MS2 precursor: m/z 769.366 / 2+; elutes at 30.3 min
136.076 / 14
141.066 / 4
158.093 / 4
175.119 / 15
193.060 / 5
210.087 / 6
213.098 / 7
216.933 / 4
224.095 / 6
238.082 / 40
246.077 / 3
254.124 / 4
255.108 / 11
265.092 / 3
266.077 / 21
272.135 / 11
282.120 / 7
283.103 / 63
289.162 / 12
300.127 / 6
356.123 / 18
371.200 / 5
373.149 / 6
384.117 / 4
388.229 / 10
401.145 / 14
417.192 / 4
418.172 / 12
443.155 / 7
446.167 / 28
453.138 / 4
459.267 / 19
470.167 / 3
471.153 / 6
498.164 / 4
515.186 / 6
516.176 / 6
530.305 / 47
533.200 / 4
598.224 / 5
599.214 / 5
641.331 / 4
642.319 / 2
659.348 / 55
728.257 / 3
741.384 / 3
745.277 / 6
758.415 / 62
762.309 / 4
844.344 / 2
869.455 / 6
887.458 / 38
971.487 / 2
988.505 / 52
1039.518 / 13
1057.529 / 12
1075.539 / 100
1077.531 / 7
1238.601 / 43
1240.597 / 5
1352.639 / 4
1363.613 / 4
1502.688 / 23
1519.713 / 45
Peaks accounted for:
| m/z | ion |
|---|---|
| 175.119 | y1 +R |
| 289.162 | y2 +N |
| 388.229 | y3 +V |
| 459.267 | y4 +A |
| 530.305 | y5 +A |
| 659.348 | y6 +E |
| 758.415 | y7 +V |
| 887.458 | y8 +E |
| 988.505 | y9 +T |
| 1075.539 | y10 +S |
| 1238.601 | y11 +Y |
| 1352.639 | y12 +N |
| 300.127 | b2 +(cam)-QN |
| 1363.613 | b12 |
| 371.200 | y3-NH3 |
| 641.331 | y6-H2O |
| 642.319 | y6-NH3 |
| 741.384 | y7-NH3 |
| 869.455 | y8-H2O |
| 971.487 | y9-NH3 |
| 1057.529 | y10-H2O |
| 282.120 | b2-H2O |
| 283.103 | b2-NH3 |
| 446.167 | b3-NH3 |
| 533.200 | b4-NH3 |
| 762.309 | b6-H2O |
| 158.093 | a1 |
| 272.135 | a2 |
| 136.076 | Imm-Y |
Possible identities:
  (cam)-QNYSTEVEAAVNR (fairly high, 85%)
  anything else (very low, 15%)
Matched intensity: 66%; Backbone bonds with an ion: 12 of 12; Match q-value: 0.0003; Measured neutral mass: 1536.717 Da; Order not fixed by the main ion series: none

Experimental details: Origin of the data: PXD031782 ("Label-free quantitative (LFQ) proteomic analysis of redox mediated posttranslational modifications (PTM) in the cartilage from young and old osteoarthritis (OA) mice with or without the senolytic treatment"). Taxonomy: Mus musculus. Experimental condition: strain: C57BL/6; material: knee joint cartilage; health: osteoarthritis (anterior cruciate ligament transection). The digestion used trypsin. Mass spectrometer: Q Exactive HF.